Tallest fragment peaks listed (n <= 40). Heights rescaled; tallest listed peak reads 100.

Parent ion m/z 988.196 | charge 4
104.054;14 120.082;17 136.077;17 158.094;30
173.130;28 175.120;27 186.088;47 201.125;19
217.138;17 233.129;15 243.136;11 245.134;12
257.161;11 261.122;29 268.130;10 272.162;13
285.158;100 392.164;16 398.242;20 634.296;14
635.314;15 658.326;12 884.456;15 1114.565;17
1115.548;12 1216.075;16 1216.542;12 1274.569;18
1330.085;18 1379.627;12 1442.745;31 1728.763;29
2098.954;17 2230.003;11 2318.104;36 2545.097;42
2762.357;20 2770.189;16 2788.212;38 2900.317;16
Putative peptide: NAVIMEPYMIEIDNSMEQLSFDHDESYLTMLDR, strong
Chemical formula: C170H261N41O59S4
Bonds covered: 12 of 32
Protein: Putative adenine deaminase YerA (yerA, O34909)
Location: 408-440
Taxon: Bacillus subtilis
Measured neutral mass: 3948.755 Da
Residues the ladder does not order: N1-A2, M5-E6, P7-I10, I12-S15, E17-L19, S20-D22, H23-L28, T29-D32
Peak assignments:
- imm. M, 104.054
- imm. F, 120.082
- imm. Y, 136.077
- a2+, 158.094
- internal LS-CO, 173.130
- y1+, 175.120
- b2+, 186.088
- internal LS, 201.125
- internal IM-CO, 217.138
- internal PY-CO, 233.129
- internal IE, 243.136
- internal IM, 245.134
- a3+, 257.161
- internal PY, 261.122
- b3-NH3+, 268.130
- b3+, 285.158
- internal PYM, 392.164
- b4+, 398.242
- internal PYMIE, 634.296
- y5+, 635.314
- b6+, 658.326
- y22++, 1330.085
- y11+, 1379.627
- y14+, 1728.763
- y17+, 2098.954
- y18+, 2230.003
- y23-H2O+, 2770.189
- y23+, 2788.212

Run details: organism=Bacillus subtilis subsp. subtilis str. 168. Protease used: trypsin. The measurements were made on Q Exactive.